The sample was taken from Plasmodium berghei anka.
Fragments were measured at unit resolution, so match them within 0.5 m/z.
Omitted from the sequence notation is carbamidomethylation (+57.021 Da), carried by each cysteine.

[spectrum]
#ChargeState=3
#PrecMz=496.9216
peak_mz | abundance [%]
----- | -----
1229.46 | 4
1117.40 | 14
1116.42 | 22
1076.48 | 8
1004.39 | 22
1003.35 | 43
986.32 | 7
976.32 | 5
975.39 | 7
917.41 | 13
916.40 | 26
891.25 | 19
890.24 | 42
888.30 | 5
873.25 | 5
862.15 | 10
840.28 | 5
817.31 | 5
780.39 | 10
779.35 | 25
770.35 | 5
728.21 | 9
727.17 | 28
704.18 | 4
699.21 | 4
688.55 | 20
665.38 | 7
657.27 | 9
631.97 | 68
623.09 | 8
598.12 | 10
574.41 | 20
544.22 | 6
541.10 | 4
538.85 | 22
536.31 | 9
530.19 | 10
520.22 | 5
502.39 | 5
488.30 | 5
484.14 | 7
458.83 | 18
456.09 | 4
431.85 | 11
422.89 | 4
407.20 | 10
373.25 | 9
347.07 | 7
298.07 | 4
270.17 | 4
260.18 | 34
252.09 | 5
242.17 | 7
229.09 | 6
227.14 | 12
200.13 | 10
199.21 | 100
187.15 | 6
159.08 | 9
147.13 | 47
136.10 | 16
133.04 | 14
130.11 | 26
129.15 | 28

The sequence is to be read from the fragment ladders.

The precursor ion (m/z 496.9216, charge 3+) has a neutral mass of 1487.743 Da.

y series from the C-terminal end, starting value H2O + H+ (19.018):
y1 147.13: +128.11 = K/Q
y2 260.18: +113.05 = L/I
y3 373.25: +113.07 = L/I
y4 536.31: +163.06 = Y
y5 665.38: +129.07 = E
y6 779.35: +113.97 = N
y7 916.40: +137.05 = H
y8 1076.48: +160.08 = C(+57.02)
Final y -> MH+: 412.27 = a gap, left open

Here is the b series, read from the N-terminus and starting from a proton (1.007):
b2 227.14: +226.13 = a gap (could be E + P, or L/I + L/I, in either order)
b 1116.42: +889.28 = a gap, left open
b 1229.46: +113.04 = L/I
Step from the final b ion to the whole peptide (MH+ - H2O): 241.28 = a gap (could be K/Q + L/I, in either order)

Given the precursor mass, the b ion at 227.14 and the y ion at 1076.48 break bonds that are 186.14 apart: a gap (could be W, or A + D, or E + G, or S + V, in either order)

Combined: [226.13][186.14]CHNEYLL(K/Q). These steps give only the mass of each gap. Each L may be isoleucine.

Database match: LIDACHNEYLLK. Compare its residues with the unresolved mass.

LI accounts for the 226.13 gap (calc. 226.168).
DA accounts for the 186.14 gap (calc. 186.064).
Its calculated mass is 1487.744 Da, and the precursor gives 1487.743.

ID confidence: 99%
What each peak is: y1-H2O at 129.15 | imm Y at 136.10 | y1 at 147.13 | y3++ at 187.15 | a2 at 199.21 | b2 at 227.14 | y2-H2O at 242.17 | y2 at 260.18 | y3 at 373.25 | y7++ at 458.83 | y8-NH3++ or y8-H2O++ at 530.19 | y4 at 536.31 | y8++ at 538.85 | y9++ at 574.41 | y10++ at 631.97 | y5 at 665.38 | y11++ at 688.55 | y6 at 779.35 | y6 isotope at 780.39 | y7 at 916.40 | y7 isotope at 917.41 | y8 at 1076.48 | b9 at 1116.42 | b9 isotope at 1117.40 | b10 at 1229.46